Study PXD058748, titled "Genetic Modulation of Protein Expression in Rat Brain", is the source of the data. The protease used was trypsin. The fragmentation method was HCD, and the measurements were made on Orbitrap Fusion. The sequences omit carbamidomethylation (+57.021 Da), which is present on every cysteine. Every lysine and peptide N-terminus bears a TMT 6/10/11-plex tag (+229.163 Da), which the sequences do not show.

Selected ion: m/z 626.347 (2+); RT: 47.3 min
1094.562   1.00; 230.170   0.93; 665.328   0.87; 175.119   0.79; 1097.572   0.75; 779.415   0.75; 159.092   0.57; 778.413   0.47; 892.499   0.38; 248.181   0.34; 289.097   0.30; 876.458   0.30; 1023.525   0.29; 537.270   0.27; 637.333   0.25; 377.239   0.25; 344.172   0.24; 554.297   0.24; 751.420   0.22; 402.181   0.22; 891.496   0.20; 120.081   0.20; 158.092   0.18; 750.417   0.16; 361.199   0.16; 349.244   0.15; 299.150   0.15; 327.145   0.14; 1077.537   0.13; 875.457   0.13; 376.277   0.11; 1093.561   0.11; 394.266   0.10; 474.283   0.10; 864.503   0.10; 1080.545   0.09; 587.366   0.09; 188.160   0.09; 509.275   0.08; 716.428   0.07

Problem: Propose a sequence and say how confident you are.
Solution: FCQLLWR (very high)

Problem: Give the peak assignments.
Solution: 175.119 y1; 361.199 y2; 474.283 y3; 587.366 y4; 875.457 y6; 377.239 b1; 537.270 b2; 665.328 b3; 778.413 b4; 891.496 b5; 158.092 y1-NH3; 344.172 y2-NH3; 349.244 a1; 509.275 a2; 637.333 a3; 750.417 a4; 289.097 int CQ; 402.181 int CQL; 120.081 F immonium; 159.092 W immonium; 230.170 cleaved tag

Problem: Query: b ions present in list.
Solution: b1, b2, b3, b4 and b5.

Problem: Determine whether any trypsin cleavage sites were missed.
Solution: Count: 0.

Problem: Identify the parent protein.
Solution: Eukaryotic translation initiation factor 3 subunit B (Eif3b, Q4G061), residues 682 to 688; number of other genes with the same peptide: 1.